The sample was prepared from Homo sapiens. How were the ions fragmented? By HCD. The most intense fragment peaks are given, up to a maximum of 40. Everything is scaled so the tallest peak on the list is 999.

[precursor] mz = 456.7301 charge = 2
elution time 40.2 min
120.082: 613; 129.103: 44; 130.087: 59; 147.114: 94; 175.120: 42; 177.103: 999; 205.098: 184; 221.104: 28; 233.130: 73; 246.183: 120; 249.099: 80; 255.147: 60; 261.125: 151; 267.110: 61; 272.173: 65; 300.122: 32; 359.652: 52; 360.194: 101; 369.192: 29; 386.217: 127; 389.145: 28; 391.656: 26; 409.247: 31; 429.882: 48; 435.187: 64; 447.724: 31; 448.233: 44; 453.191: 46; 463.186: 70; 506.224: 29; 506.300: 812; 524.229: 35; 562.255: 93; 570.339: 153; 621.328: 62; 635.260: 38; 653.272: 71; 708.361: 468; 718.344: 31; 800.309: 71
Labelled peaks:
* 120.082 = imm F
* 129.103 = y1-H2O
* 130.087 = y1-NH3
* 147.114 = y1
* 177.103 = a2
* 205.098 = b2
* 233.130 = internal-PY-CO
* 246.183 = y2
* 261.125 = internal-PY
* 300.122 = internal-SDP
* 360.194 = internal-PYV
* 389.145 = b4-H2O
* 409.247 = y3
* 447.724 = precursor-H2O 2+
* 463.186 = internal-SDPY
* 506.300 = y4
* 621.328 = y5
* 708.361 = y6
First choice: GFSDPYVK, very high, 99%
Modified residues: none | Formula: C43H61N9O13 | Error: +7.4 ppm | Explained intensity: 75% | Bond coverage: 6 of 7 | Source protein: Synaptotagmin-3 (SYT3, Q9BQG1) | Residues the ladder does not order: G1-F2